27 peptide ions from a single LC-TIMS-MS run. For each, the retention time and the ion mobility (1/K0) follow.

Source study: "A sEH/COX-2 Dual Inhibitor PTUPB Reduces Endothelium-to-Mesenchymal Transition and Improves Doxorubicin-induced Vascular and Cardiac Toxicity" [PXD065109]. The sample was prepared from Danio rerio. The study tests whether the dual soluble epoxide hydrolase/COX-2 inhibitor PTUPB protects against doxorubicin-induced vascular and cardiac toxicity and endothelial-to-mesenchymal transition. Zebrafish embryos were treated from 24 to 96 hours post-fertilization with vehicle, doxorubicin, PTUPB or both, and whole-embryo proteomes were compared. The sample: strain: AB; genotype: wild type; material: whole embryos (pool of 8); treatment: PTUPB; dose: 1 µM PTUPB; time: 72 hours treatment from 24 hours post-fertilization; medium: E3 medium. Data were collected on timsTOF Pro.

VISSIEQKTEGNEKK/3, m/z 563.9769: 20.8 min, 1/K0 0.800
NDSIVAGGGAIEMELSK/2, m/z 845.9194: 58.9 min, 1/K0 1.033
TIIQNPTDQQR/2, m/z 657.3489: 25.9 min, 1/K0 0.898
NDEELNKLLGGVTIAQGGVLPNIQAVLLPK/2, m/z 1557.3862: 68.2 min, 1/K0 1.466
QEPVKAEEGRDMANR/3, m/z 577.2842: 20.0 min, 1/K0 0.843
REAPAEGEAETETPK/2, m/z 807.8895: 20.1 min, 1/K0 1.008
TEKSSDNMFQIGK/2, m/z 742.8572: 30.5 min, 1/K0 0.980
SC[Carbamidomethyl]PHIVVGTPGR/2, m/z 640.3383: 26.9 min, 1/K0 0.903
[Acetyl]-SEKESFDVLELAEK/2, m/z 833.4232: 64.2 min, 1/K0 1.053
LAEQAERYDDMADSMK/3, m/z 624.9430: 59.9 min, 1/K0 0.831
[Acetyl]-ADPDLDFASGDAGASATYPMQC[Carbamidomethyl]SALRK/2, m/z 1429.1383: 57.5 min, 1/K0 1.318
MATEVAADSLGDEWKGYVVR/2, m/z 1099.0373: 67.7 min, 1/K0 1.290
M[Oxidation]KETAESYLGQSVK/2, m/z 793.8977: 27.6 min, 1/K0 1.028
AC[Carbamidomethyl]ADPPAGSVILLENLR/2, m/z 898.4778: 67.3 min, 1/K0 1.094
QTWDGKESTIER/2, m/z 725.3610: 24.2 min, 1/K0 0.974
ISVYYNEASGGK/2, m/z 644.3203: 28.2 min, 1/K0 0.897
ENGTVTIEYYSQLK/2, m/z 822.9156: 55.7 min, 1/K0 1.040
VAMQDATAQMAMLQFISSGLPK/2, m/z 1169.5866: 68.0 min, 1/K0 1.241
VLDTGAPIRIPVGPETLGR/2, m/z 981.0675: 67.9 min, 1/K0 1.170
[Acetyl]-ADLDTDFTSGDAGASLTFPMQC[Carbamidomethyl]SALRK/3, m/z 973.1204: 66.2 min, 1/K0 1.053
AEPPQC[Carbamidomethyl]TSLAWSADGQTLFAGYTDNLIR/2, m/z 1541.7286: 67.3 min, 1/K0 1.408
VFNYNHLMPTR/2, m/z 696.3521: 67.9 min, 1/K0 0.939
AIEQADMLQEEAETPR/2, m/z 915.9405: 50.5 min, 1/K0 1.070
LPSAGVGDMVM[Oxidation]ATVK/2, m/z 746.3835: 57.3 min, 1/K0 0.991
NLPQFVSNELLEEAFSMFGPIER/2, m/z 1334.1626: 68.6 min, 1/K0 1.294
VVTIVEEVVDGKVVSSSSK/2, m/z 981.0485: 67.8 min, 1/K0 1.249
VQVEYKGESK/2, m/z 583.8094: 20.1 min, 1/K0 0.899